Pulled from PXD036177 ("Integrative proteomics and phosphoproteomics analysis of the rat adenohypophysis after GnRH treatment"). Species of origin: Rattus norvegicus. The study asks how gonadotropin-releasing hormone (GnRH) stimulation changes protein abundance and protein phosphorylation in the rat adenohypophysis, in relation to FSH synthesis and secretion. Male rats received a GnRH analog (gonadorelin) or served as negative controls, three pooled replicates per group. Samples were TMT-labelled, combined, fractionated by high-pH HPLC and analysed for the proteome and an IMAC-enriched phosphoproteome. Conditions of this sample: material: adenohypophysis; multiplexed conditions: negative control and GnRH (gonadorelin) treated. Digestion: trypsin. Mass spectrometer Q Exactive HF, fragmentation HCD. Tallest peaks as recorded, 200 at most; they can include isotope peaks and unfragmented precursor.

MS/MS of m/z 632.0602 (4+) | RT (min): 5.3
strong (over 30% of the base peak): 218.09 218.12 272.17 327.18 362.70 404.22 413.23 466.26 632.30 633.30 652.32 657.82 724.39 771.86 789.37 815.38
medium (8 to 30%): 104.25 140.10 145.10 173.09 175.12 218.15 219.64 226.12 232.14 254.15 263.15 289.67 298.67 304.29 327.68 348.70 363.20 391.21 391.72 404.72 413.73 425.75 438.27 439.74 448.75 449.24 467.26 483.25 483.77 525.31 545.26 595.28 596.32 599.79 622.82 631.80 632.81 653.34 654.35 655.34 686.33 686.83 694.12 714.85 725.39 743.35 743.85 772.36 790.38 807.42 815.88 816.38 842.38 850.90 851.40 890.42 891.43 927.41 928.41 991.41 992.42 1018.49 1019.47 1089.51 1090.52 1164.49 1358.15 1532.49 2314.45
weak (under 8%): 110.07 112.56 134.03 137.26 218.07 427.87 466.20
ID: [TMT6plex]-AHSAGATASGGGGPQAQTHGEPHGR
Conf.: almost certain
Formula: C100[13C]4H162N37[15N]O36; Calculated mass: 2524.2118 Da; Mass error: -0.1 ppm; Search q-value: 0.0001; From protein: RNA methyltransferase (Mepce, G3V656); Residues: 55-79; Protein's organism: Rattus norvegicus
Explained peaks: immonium H 110.07 | int AT-CO 145.10 | int AT 173.09 | y1 175.12 | b2++ 219.64 | int PQ 226.12 | y2 232.14 | b3-H2O++ 254.15 | b3++ 263.15 | b4-H2O++ 289.67 | b4++ 298.67 | b5++ 327.18 | b5++ 13C 327.68 | b6++ 362.70 | b6++ 13C 363.20 | b7-H2O++ 404.22 | b7-H2O++ 13C 404.72 | b7++ 413.23 | b7++ 13C 413.73 | b2 438.27 | b8-H2O++ 439.74 | b8++ 448.75 | y4 466.26 | y4 13C 467.26 | b9-H2O++ 483.25 | b3 525.31 | y10++ 545.26 | y5 595.28 | b4 596.32 | y6 652.32 | y12++ 657.82 | y13++ 686.33 | y13++ 13C 686.83 | y14++ 714.85 | b6 724.39 | y15++ 743.35 | y15++ 13C 743.85 | y16++ 771.86 | y16++ 13C 772.36 | y7 789.37 | y7 13C 790.38 | b7-H2O 807.42 | y17++ 815.38 | y17++ 13C 815.88 | y17++ 13C2 816.38 | y18-NH3++ 842.38 | y18++ 850.90 | y18++ 13C 851.40 | y8 890.42 | y8 13C 891.43 | y20-NH3++ 928.41 | y9 1018.49 | y10 1089.51 | y10 13C 1090.52